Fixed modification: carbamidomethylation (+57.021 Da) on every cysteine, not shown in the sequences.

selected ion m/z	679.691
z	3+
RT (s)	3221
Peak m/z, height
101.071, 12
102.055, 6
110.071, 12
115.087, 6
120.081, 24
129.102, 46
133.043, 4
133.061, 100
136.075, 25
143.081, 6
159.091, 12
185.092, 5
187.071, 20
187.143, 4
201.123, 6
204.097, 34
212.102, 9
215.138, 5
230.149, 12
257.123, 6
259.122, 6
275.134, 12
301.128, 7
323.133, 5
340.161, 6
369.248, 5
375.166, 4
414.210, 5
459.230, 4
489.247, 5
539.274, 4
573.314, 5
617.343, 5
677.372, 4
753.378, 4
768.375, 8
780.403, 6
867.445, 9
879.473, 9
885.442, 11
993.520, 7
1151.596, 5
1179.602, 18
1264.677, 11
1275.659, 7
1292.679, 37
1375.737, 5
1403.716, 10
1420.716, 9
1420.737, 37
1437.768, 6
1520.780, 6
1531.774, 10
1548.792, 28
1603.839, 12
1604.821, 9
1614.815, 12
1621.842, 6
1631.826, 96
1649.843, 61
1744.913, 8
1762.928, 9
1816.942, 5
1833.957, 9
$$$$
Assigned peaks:
133.061 → y1
204.097 → y2
275.134 → y3
1420.716 → y12
230.149 → b2
489.247 → b4
617.343 → b5
780.403 → b6
879.473 → b7
993.520 → b8
1179.602 → b9
1292.679 → b10
1420.737 → b11
1548.792 → b12
1649.843 → b13
1762.928 → b14
1833.957 → b15
187.071 → y2-NH3
257.123 → y3-H2O
1275.659 → b10-NH3
1403.716 → b11-NH3
1531.774 → b12-NH3
1631.826 → b13-H2O
1744.913 → b14-H2O
1816.942 → b15-NH3
1151.596 → a9
1264.677 → a10
1621.842 → a13
115.087 → int. AA-CO
143.081 → int. AA
187.143 → int. TI-CO
215.138 → int. TI
301.128 → int. NW
414.210 → int. NWI
101.071 → imm. Q
133.043 → imm. C(cam)
136.075 → imm. Y
159.091 → imm. W
Best hit: TKVCKYVNWIQQTIAAN, 99%
Modifications: only the fixed ones | Theoretical neutral mass: 2036.0513 Da | Intensity explained: 74% | Source protein: trypsin (Prss3b, Q9CPN9) | Protein positions: 231-247 | Organism: Mus musculus | Measured neutral mass: 2036.051 Da | Order not fixed by the main ion series: T1-K2, V3-C4

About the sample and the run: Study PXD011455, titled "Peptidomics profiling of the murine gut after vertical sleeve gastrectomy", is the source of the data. The material is from Mus musculus. The sample: extract: 80% acetonitrile supernatant, HLB solid phase extraction, reduced and alkylated peptides. Digestion: none; peptides measured without protease treatment. The experiment used Q Exactive as its mass spectrometer.